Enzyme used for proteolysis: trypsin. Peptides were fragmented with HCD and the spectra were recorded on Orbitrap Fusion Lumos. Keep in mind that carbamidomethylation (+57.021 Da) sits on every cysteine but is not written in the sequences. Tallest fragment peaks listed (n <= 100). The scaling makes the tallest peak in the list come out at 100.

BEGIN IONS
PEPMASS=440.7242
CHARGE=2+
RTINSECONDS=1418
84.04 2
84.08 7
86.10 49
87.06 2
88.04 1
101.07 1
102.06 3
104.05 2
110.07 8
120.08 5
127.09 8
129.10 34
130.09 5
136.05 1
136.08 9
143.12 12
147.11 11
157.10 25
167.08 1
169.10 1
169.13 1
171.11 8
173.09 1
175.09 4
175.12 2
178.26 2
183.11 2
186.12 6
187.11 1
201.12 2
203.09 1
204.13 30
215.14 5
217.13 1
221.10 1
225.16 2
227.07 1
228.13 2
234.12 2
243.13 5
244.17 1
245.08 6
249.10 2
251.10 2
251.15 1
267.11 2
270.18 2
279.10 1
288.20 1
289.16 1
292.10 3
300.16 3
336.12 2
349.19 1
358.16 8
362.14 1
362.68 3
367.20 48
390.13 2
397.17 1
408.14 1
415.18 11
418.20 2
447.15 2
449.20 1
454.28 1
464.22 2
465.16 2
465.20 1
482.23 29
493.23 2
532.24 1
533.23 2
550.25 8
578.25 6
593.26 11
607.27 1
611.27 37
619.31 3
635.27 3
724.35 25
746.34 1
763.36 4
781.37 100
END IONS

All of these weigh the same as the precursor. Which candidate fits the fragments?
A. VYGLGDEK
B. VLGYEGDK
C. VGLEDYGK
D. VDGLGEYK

Pick C, VGLEDYGK.

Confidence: high, 99%
Matched peaks:
* 84.04 = imm E-H2O
* 84.08 = imm K-NH3
* 86.10 = imm L/I
* 88.04 = imm D
* 102.06 = imm E
* 129.10 = a2
* 130.09 = y1-NH3
* 136.08 = imm Y
* 143.12 = GL-CO internal
* 147.11 = y1
* 157.10 = b2
* 171.11 = GL internal
* 186.12 = y2-H2O
* 187.11 = y2-NH3
* 204.13 = y2
* 215.14 = LE-CO internal
* 227.07 = ED-H2O internal
* 243.13 = LE internal
* 245.08 = ED internal
* 251.10 = DY-CO internal
* 270.18 = b3
* 279.10 = DY internal
* 300.16 = GLE internal
* 336.12 = DYG internal
* 349.19 = y3-H2O
* 358.16 = LED internal
* 362.68 = y6++
* 367.20 = y3
* 390.13 = EDY-H2O internal
* 408.14 = EDY internal
* 415.18 = GLED internal
* 464.22 = y4-H2O
* 465.16 = EDYG internal
* 465.20 = y4-NH3
* 482.23 = y4
* 593.26 = y5-H2O
* 611.27 = y5
* 724.35 = y6
* 763.36 = y7-H2O
* 781.37 = y7